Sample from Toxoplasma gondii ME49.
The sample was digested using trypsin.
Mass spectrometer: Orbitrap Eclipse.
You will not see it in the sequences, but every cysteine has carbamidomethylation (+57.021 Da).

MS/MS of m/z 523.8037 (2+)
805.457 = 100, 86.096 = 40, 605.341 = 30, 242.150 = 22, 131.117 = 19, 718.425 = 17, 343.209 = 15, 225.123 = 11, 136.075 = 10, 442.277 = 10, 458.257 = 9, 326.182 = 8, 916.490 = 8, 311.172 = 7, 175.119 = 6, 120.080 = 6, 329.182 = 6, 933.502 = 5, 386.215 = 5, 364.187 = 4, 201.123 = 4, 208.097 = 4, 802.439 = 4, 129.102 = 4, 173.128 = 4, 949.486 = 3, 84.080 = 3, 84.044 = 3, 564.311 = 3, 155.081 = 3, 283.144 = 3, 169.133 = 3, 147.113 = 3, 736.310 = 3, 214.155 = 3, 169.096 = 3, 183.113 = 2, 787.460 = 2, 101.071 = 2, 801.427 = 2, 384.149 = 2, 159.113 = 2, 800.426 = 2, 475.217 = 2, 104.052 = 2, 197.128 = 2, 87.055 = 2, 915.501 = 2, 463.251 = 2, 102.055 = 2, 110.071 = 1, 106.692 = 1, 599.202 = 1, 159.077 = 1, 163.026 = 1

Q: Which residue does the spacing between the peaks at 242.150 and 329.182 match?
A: Measured gap 87.032 versus residue mass 87.032: a match to serine (S).

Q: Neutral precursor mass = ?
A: The calculation (m/z − 1.00728) × 2 returns 1045.593 Da.

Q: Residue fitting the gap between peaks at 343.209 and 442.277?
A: gap=99.068; residue=valine (V); residue mass=99.068

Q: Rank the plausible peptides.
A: LQSLYVPAR (99%)

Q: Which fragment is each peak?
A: 175.119 y(1) +R | 343.209 y(3) +PA | 442.277 y(4) +V | 718.425 y(6) +LY | 805.457 y(7) +S | 242.150 b(2) +LQ | 329.182 b(3) +S | 326.182 y(3)-NH3 | 915.501 y(8)-H2O | 916.490 y(8)-NH3 | 458.257 y(8)-H2O²⁺ | 225.123 b(2)-NH3 | 311.172 b(3)-H2O | 214.155 a(2) | 169.096 int. PA | 169.133 int. VP-CO | 173.128 int. SL-CO | 183.113 int. SL-H2O | 197.128 int. VP | 201.123 int. SL | 364.187 int. SLY | 84.044 Imm-Q-NH3 | 86.096 Imm-L/I | 101.071 Imm-Q | 136.075 Imm-Y

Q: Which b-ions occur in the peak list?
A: b2 and b3.

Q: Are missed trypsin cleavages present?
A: No missed sites.